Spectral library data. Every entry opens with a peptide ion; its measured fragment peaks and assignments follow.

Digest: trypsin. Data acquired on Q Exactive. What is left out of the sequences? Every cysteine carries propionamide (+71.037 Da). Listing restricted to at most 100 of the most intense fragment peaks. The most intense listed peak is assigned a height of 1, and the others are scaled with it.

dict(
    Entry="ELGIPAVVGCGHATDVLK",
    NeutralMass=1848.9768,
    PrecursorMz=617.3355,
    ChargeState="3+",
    ms2=[(101.07,0.08),(102.06,0.08,"a1"),(104.05,0.08),(110.07,0.19,"imm(H)"),(120.08,0.32),(129.10,0.34,"y1-H2O"),(130.09,0.19,"y1-NH3"),(136.08,0.22),(141.07,0.05),(141.10,0.33),(143.12,0.54),(147.06,0.06),(147.11,0.35,"y1"),(155.08,0.06),(156.08,0.06),(157.10,0.13),(157.13,0.14),(159.09,0.11),(167.08,0.07),(169.10,1.00),(171.11,0.12),(171.15,0.08),(173.13,0.13),(175.12,0.22),(183.15,0.06),(185.09,0.13),(185.13,0.08),(185.16,0.08),(187.14,0.08),(197.13,0.30),(199.14,0.05),(200.14,0.06),(201.12,0.09),(207.11,0.05),(215.14,0.63,"a2"),(219.12,0.05),(225.12,0.72,"b2-H2O"),(228.13,0.07),(240.17,0.06),(242.15,0.05),(243.13,0.25,"b2"),(246.18,0.07),(249.16,0.05),(254.15,0.30),(260.11,0.06),(260.20,0.16,"y2"),(262.14,0.12),(268.17,0.77,"internal-GIP"),(282.14,0.14,"b3-H2O"),(288.20,0.06),(300.16,0.49,"b3"),(325.19,0.05),(339.24,0.13),(345.19,0.05),(359.27,0.09,"y3"),(367.23,0.37,"internal-PAVV"),(373.19,0.12),(385.25,0.14),(479.92,0.06),(525.76,0.03),(533.28,0.06),(536.27,0.14,"y10(2+)"),(540.25,0.22),(575.35,0.09,"y5"),(575.79,0.06),(585.80,0.19,"y11(2+)"),(589.79,0.09),(630.32,0.06),(635.34,0.21,"y12(2+)"),(646.38,0.13,"y6"),(670.85,0.10,"y13(2+)"),(701.37,0.05),(702.38,0.07),(713.27,0.06),(719.38,0.48,"y14(2+)"),(743.44,0.05),(764.38,0.07),(783.44,0.09,"y7"),(812.34,0.17),(816.40,0.06),(840.46,0.15,"y8"),(903.43,0.15),(904.42,0.06),(911.41,0.12),(917.45,0.05),(919.43,0.07),(925.42,0.08),(973.46,0.10),(987.50,0.09),(1010.46,0.06),(1014.51,0.13,"y9"),(1024.48,0.06),(1050.50,0.17),(1071.53,0.60,"y10"),(1073.52,0.09),(1079.49,0.12),(1137.54,0.22),(1170.60,0.32,"y11"),(1178.57,0.09),(1269.66,0.09,"y12")]
)
Reliability: confident, 99%

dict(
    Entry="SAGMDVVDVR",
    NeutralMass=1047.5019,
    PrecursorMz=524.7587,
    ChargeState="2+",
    ms2=[(101.07,0.08,"internal-AG-CO"),(102.06,0.24),(104.05,0.24,"imm(M)"),(110.07,0.18),(113.07,0.18),(116.07,0.04),(120.08,0.24),(129.07,0.06,"internal-AG"),(129.10,0.24),(130.05,0.08),(130.07,0.03),(130.09,0.16),(131.08,0.80,"a2"),(134.99,0.07),(136.08,0.14),(141.07,0.10,"b2-H2O"),(143.12,0.13),(147.11,0.25),(155.08,0.07),(157.13,0.06),(158.09,0.06,"y1-NH3"),(159.08,0.72,"b2"),(159.09,0.14),(161.07,0.12,"internal-GM-CO"),(169.06,0.19),(171.08,0.08),(171.11,0.07),(173.09,0.08),(173.13,0.07),(175.09,0.04),(175.12,0.35,"y1"),(183.08,0.03),(183.11,0.05),(183.15,0.05),(185.09,0.03),(185.13,0.04),(185.17,0.03),(187.07,0.09),(187.11,0.06,"internal-DV-CO"),(187.15,0.03),(189.07,0.09,"internal-GM"),(195.08,0.04),(197.13,0.05),(198.09,0.05,"b3-H2O"),(199.18,0.04),(200.14,0.05),(201.09,0.14),(201.12,0.07),(209.10,0.04),(215.10,0.05,"internal-DV"),(216.10,0.52,"b3"),(217.14,0.14),(218.15,0.28),(219.08,0.06,"internal-MD-CO"),(220.15,0.08),(230.11,0.05),(245.13,0.05),(247.08,0.07,"internal-MD"),(257.16,0.06,"y2-NH3"),(262.15,0.09),(270.11,0.08),(271.14,0.10),(274.19,1.00,"y2"),(288.13,0.05),(297.04,0.05),(298.10,0.21),(304.10,0.15,"internal-GMD"),(316.13,0.06),(323.14,0.14),(329.18,0.16),(347.19,0.09),(351.13,0.03),(360.21,0.05),(369.14,0.08),(384.11,0.15),(387.16,0.05),(389.22,0.11,"y3"),(445.17,0.04),(488.28,0.20,"y4"),(498.19,0.03),(533.27,0.23),(547.28,0.05),(586.30,0.06),(587.35,0.32,"y5"),(630.18,0.07),(644.31,0.07),(647.36,0.05),(662.32,0.13),(672.38,0.06),(702.38,0.57,"y6"),(718.39,0.06),(733.35,0.15),(803.41,0.11),(805.43,0.08),(818.24,0.10),(833.42,0.09,"y7"),(889.27,0.06),(890.44,0.57,"y8"),(946.30,0.07),(948.36,0.05)]
)
Reliability: confident, 99%

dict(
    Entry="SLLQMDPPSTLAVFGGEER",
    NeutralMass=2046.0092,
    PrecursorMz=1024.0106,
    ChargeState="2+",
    ms2=[(101.07,0.12,"imm(Q)"),(110.07,0.16),(120.08,0.21,"imm(F)"),(129.10,0.16),(131.12,0.07),(136.08,0.19),(143.12,0.08),(147.11,0.09),(159.09,0.10),(169.10,0.09),(171.11,0.07),(173.13,0.15,"a2"),(175.12,0.23,"y1"),(185.13,0.09),(187.14,0.13),(197.13,0.08),(201.12,0.28,"b2"),(215.14,0.13),(219.56,0.07),(226.12,0.08),(228.13,0.10),(242.15,0.31),(244.09,0.08,"internal-GGE"),(304.16,0.07,"y2"),(314.21,0.12,"b3"),(319.17,0.08),(340.19,0.11),(343.16,0.08),(355.24,0.06,"internal-LLQ"),(375.13,0.10,"internal-QMD"),(411.22,0.09),(442.27,0.11,"b4"),(456.10,0.08),(457.10,0.09),(458.10,0.15),(461.25,0.11),(484.19,0.10),(488.22,0.07,"internal-LQMD"),(500.14,0.07),(547.25,0.09,"y5"),(572.13,0.08),(574.33,0.10),(641.33,0.08),(674.35,0.10),(676.35,0.10),(680.35,0.40,"y13(2+)"),(685.22,0.07),(694.31,0.20,"y6"),(747.38,0.08),(787.40,0.08),(790.39,0.07),(806.39,0.10),(828.40,0.09),(832.90,0.07),(841.41,0.08),(856.91,0.08),(864.42,0.09,"y8"),(872.49,0.08),(875.47,0.08),(875.94,0.07),(884.45,0.12),(889.44,0.08),(897.95,0.08),(898.45,0.11),(933.46,0.12),(937.45,0.07),(941.97,0.09),(945.96,0.08),(946.96,0.14),(954.97,0.13),(955.46,0.19),(961.45,0.09),(964.48,0.12),(968.48,0.10),(969.99,0.07),(970.47,0.18),(976.98,0.10),(977.50,0.19,"y9"),(977.98,0.11),(983.48,0.09),(986.49,0.09),(987.52,0.11),(992.48,0.11),(1000.98,0.08),(1014.49,0.07),(1134.59,0.11),(1141.62,0.13),(1186.66,0.07),(1190.58,0.11),(1248.64,0.18),(1255.71,0.07),(1262.64,0.18,"y12"),(1277.61,0.07),(1287.69,0.08),(1288.69,0.11),(1333.64,0.10),(1334.67,0.15),(1359.69,1.00,"y13"),(1474.72,0.13,"y14"),(1605.75,0.08,"y15")]
)
Reliability: confident, 99%

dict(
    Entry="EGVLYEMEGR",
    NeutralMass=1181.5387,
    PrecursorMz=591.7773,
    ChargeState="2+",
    ms2=[(101.07,0.18),(102.06,0.25,"a1"),(104.05,0.13,"imm(M)"),(110.07,0.36),(112.09,0.06,"imm(R-NH3)"),(115.09,0.08),(120.08,0.48),(129.07,0.09),(129.10,0.30),(130.09,0.35),(131.08,0.08),(136.08,0.73,"imm(Y)"),(141.07,0.12),(143.12,0.16),(147.11,0.15),(155.08,0.09),(156.08,0.28),(157.10,0.15),(157.13,0.11),(158.09,0.10,"y1-NH3"),(159.08,0.21,"a2"),(159.09,0.10),(169.06,0.16,"b2-H2O"),(171.11,0.13),(173.09,0.13),(173.13,0.08),(175.11,0.10),(175.12,0.32,"y1"),(183.08,0.07),(183.15,0.07),(185.09,0.34),(185.13,0.10),(185.17,0.12),(186.09,0.06),(187.07,0.63,"b2"),(187.11,0.17),(197.13,0.09),(199.18,0.06),(200.10,0.18),(201.09,0.08),(201.12,0.12),(203.10,0.17),(204.13,0.07),(213.16,0.07),(215.14,0.10),(217.13,0.17),(225.10,0.08),(232.14,0.31,"y2"),(240.10,0.08),(240.13,0.21),(242.15,0.10),(243.11,0.27),(243.13,0.06),(245.13,0.08),(249.12,0.06),(249.16,0.13),(255.15,0.17),(258.14,0.13,"a3"),(263.14,0.15),(265.12,0.07),(268.13,0.11,"b3-H2O"),(272.17,0.10),(276.17,0.33),(277.16,0.09),(286.14,0.33,"b3"),(293.11,0.14),(314.14,0.10),(315.13,0.08),(343.21,0.06),(350.17,0.07),(353.22,0.11),(356.19,0.08),(361.18,0.09,"y3"),(381.21,0.08,"b4-H2O"),(430.24,0.15),(444.26,0.14),(454.23,0.08),(455.23,0.06),(472.25,0.07),(492.22,0.34,"y4"),(518.80,0.20),(519.24,0.06),(553.30,0.07),(603.26,0.09,"y5-H2O"),(614.37,0.28),(621.27,0.63,"y5"),(633.30,0.06),(666.37,0.06),(695.33,0.06),(704.33,0.09),(745.41,0.08),(753.42,0.07),(754.41,0.12),(768.48,0.07),(784.33,1.00,"y6"),(816.44,0.06),(842.48,0.08),(851.40,0.09),(897.41,0.56,"y7"),(939.53,0.47)]
)
Reliability: confident, 99%

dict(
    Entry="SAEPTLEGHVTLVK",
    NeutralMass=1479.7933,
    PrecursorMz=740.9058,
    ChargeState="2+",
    ms2=[(101.07,0.15),(102.06,0.38,"imm(E)"),(110.07,0.38,"imm(H)"),(120.08,0.34),(129.10,0.62,"y1-H2O"),(130.09,0.30,"y1-NH3"),(131.08,0.61,"a2"),(136.08,0.60),(147.11,0.65,"y1"),(156.08,0.12),(157.13,0.18),(158.09,0.10),(159.08,0.97,"b2"),(159.09,0.09),(171.11,0.27),(173.09,0.09),(173.13,0.14),(175.12,0.48),(181.10,0.21),(185.13,0.17),(197.13,0.10),(199.11,0.29),(201.09,0.09),(201.12,0.19),(215.14,0.14),(216.10,0.09),(219.67,0.09),(226.12,0.11),(227.10,0.16),(228.13,0.14),(233.13,0.09),(243.13,0.17),(244.09,0.10),(246.18,0.20,"y2"),(247.11,0.09),(249.16,0.10),(265.12,0.45),(285.16,0.15),(288.12,0.20,"b3"),(292.13,0.21),(293.11,0.48),(294.18,0.15),(299.17,0.10),(300.16,0.24,"internal-LEG"),(369.29,0.09),(371.19,0.13),(388.19,0.11),(392.21,0.14),(406.20,0.17),(421.26,0.16),(432.26,0.15),(441.23,0.10,"internal-EPTL"),(447.73,0.12),(460.31,0.19,"y4"),(498.31,0.13,"y9(2+)"),(531.33,0.28),(537.77,0.09),(538.26,0.10),(548.83,0.17,"y10(2+)"),(553.81,0.09),(559.38,0.12,"y5"),(597.35,1.00,"y11(2+)"),(607.33,0.09),(635.32,0.14,"internal-PTLEGH"),(637.33,0.13),(646.35,0.27),(652.86,0.21,"y12-H2O(2+)"),(653.38,0.20),(676.33,0.09),(696.44,0.09,"y6"),(700.38,0.15),(722.35,0.11),(723.35,0.14),(731.37,0.14),(731.88,0.16),(734.39,0.19),(753.47,0.44,"y7"),(783.41,0.41),(810.41,0.16),(811.39,0.11),(812.47,0.55),(817.43,0.13),(834.39,0.09),(835.42,0.10),(882.51,0.45,"y8"),(894.44,0.10),(911.47,0.26),(925.44,0.10),(948.52,0.14),(949.53,0.18),(995.61,0.27),(996.57,0.11),(1047.59,0.19),(1074.54,0.33),(1078.57,0.14),(1082.56,0.14),(1096.64,0.27,"y10"),(1097.65,0.13),(1187.59,0.09),(1193.69,0.65,"y11")]
)
Reliability: confident, 99%

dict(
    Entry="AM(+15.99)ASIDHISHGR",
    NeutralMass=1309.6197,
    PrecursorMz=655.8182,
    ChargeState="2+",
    ms2=[(101.07,0.06),(110.07,1.00,"imm(H)"),(112.09,0.06,"imm(R-NH3)"),(115.09,0.06),(116.07,0.08),(120.08,0.06),(127.09,0.12),(129.10,0.56),(130.09,0.18),(133.06,0.06),(136.08,0.36),(138.05,0.54),(138.07,0.11),(147.11,0.20),(155.08,0.25,"b2-CH4SO"),(157.06,0.06),(173.13,0.37),(175.12,0.36,"y1"),(183.11,0.07),(186.12,0.06),(187.07,0.07),(193.10,0.07),(200.10,0.05),(201.12,0.24),(202.05,0.18),(204.09,0.07),(209.14,0.52),(218.73,0.44),(219.08,0.36,"b2"),(226.12,0.18,"b3-CH4SO"),(232.14,0.18,"y2"),(237.13,0.27),(244.17,0.06),(261.16,0.09),(272.17,0.08),(290.12,0.07,"b3"),(301.18,0.06),(313.15,0.06,"b4-CH4SO"),(337.16,0.07),(353.69,0.08,"y6(2+)"),(359.14,0.06,"b4-H2O"),(369.20,0.10,"y3"),(411.20,0.06,"y7(2+)"),(435.22,0.23),(437.22,0.07),(456.24,0.40),(507.25,0.07),(511.26,0.09,"y9(2+)"),(515.47,0.09),(546.78,0.29,"y10(2+)"),(557.16,0.07),(559.02,0.10),(569.31,0.24,"y5"),(587.24,0.07,"b6-H2O"),(588.08,0.07),(588.30,0.18,"y11-CH4SO(2+)"),(593.39,0.08),(597.29,0.11),(599.07,0.09),(606.29,0.09),(614.82,0.08),(615.29,0.67),(620.30,0.08,"y11(2+)"),(621.09,0.18),(623.82,0.85,"precursor-CH4SO(2+)"),(628.43,0.08),(646.32,0.07),(646.82,0.21,"precursor-H2O(2+)"),(647.30,0.07,"precursor-NH3(2+)"),(678.34,0.07),(706.38,0.50,"y6"),(791.41,0.09,"b8-CH4SO"),(793.40,0.10),(804.38,0.07,"y7-NH3"),(821.40,0.49,"y7"),(889.42,0.07),(934.48,0.27,"y8"),(1021.51,0.33,"y9"),(1072.49,0.34),(1073.48,0.42),(1074.51,0.14),(1092.54,0.40,"y10"),(1108.49,0.11),(1171.56,0.08),(1172.54,0.18),(1195.54,0.25)]
)
Reliability: confident, 99%